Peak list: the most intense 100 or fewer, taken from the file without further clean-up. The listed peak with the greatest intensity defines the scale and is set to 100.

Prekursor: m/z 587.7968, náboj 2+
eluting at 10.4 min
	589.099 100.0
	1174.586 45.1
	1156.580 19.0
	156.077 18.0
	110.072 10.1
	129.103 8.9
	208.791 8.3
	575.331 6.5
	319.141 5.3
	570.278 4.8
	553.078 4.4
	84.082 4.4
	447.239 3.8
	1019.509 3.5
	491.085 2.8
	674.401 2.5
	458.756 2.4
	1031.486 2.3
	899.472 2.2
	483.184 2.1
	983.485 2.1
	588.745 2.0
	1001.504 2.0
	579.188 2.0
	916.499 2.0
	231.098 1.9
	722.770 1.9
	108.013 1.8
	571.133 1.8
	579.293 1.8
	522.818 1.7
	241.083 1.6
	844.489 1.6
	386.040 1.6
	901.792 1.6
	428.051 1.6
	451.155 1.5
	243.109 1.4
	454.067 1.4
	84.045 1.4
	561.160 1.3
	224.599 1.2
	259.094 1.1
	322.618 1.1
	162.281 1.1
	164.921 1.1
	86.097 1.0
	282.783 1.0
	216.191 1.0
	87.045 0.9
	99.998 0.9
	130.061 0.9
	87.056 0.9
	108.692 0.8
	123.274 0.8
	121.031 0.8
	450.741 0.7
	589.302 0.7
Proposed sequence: EENQVKKYH, probability 99%
PTMs: none
Chemical formula: C51H79N15O17
Matched intensity: 38%
Cleavages seen: 6 of 8
Observed mass: 1173.579 Da
Stretches of unproven order: N3-Q4
Peaks accounted for: 84.045 = E-18 immonium, 84.082 = K-17 immonium, 87.056 = N immonium, 110.072 = H immonium, 156.077 = y(1), 231.098 = a(2), 241.083 = b(2)-18, 259.094 = b(2), 319.141 = y(2), 447.239 = y(3), 458.756 = y(7)(2+), 483.184 = b(4)-18, 575.331 = y(4), 674.401 = y(5), 899.472 = y(7)-17, 916.499 = y(7), 1001.504 = b(8)-18, 1019.509 = b(8), 1174.586 = precursor

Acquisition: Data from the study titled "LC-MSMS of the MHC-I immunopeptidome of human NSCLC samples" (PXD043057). The sample analysed here came from Homo sapiens. Experimental condition: material: lung tumor tissue; clinical group: non-small cell lung carcinoma; extract: MHC class I immunoprecipitation (W6/32), eluted peptides. Enzyme: none (no digestion step). The peptides were measured on orbitrap.